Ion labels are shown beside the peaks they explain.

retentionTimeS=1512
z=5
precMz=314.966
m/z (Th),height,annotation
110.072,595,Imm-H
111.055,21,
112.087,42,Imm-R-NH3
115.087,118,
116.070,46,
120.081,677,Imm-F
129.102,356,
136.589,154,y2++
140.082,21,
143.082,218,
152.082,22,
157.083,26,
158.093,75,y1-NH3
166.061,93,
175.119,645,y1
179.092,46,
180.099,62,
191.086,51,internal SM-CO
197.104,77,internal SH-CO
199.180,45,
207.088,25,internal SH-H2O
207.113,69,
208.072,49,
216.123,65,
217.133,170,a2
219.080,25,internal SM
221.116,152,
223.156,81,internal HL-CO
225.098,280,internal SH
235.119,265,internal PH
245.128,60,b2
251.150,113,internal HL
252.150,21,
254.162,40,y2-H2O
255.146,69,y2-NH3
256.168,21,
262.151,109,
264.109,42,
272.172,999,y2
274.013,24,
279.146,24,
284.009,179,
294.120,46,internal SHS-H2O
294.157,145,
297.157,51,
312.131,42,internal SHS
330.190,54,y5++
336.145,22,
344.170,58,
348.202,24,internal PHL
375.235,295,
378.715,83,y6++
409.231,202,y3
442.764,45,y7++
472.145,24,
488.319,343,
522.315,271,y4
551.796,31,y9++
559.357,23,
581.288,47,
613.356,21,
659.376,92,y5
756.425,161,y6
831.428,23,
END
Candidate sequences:
#1 PFSHSMKPHLHPR, confident
Elemental formula: C71H107N23O16S; Intensity explained: 66%; Species: Homo sapiens; Observed mass: 1569.794 Da; Order not shown by the fragments: P1-F2, S3-H4, S5-M6

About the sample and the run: Biological source: Homo sapiens. Ion dissociation was performed by HCD.